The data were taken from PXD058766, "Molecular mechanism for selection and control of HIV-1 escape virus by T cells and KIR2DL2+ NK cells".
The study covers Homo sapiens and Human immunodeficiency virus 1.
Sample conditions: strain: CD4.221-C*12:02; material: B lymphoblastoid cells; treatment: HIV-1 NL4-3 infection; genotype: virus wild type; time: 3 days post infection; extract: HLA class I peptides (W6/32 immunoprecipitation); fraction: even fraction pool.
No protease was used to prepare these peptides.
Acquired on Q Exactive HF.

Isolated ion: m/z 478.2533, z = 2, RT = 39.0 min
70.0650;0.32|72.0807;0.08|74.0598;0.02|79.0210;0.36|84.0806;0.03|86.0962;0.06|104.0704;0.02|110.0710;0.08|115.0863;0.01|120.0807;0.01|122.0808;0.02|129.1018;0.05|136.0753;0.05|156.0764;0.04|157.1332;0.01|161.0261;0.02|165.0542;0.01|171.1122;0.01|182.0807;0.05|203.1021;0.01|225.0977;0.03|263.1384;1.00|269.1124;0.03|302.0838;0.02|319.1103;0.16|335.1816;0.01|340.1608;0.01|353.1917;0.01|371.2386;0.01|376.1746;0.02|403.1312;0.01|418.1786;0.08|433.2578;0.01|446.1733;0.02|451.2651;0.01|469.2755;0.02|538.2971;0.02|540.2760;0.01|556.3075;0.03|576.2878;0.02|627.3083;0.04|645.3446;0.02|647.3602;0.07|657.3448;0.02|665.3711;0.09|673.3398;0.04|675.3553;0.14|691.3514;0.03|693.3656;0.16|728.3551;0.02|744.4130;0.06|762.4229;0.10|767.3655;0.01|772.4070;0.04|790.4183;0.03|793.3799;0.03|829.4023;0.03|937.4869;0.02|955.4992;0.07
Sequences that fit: {"HSKGPSVPF": "95%"}
PTMs: none
Mass error: -0.3 ppm
Cleavages seen: 4 of 8
Organism: Homo sapiens
Precursor neutral mass: 954.492 Da
Fragment annotation:
y2: 263.1384
b2: 225.0977
b3: 353.1917
b7: 693.3656
b8: 790.4183
b3-H2O: 335.1816
b6-H2O: 576.2878
b7-H2O: 675.3553
b8-H2O: 772.4070
a7: 665.3711
a8: 762.4229
precursor: 955.4992
immonium P: 70.0650
immonium V: 72.0807
immonium K-NH3: 84.0806
immonium H: 110.0710
immonium F: 120.0807